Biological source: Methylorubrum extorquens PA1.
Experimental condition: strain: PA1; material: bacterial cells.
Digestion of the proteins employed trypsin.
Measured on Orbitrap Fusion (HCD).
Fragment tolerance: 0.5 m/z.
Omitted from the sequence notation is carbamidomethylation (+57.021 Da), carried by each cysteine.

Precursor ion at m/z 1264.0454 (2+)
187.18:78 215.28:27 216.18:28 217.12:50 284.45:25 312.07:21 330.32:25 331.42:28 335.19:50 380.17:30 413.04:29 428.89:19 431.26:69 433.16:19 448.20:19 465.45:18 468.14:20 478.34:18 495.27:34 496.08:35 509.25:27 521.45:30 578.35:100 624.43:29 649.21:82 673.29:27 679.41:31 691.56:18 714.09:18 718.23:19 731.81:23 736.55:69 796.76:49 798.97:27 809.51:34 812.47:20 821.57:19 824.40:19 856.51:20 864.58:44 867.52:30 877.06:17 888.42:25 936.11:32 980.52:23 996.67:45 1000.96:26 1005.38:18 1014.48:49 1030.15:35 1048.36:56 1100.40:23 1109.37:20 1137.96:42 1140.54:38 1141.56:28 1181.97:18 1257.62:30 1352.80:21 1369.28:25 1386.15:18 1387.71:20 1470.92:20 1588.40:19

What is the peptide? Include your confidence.
  TLDTYDFSDTDICLMSAGGETSK - 99%

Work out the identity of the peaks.
187.18 -> a2; 215.28 -> b2; 216.18 -> y2-H2O; 312.07 -> b3-H2O; 330.32 -> b3; 335.19 -> y3; 431.26 -> b4; 521.45 -> y5; 578.35 -> y6; 649.21 -> y7; 736.55 -> y8; 856.51 -> b7; 867.52 -> y9; 980.52 -> y10; 1140.54 -> y11; 1387.71 -> b12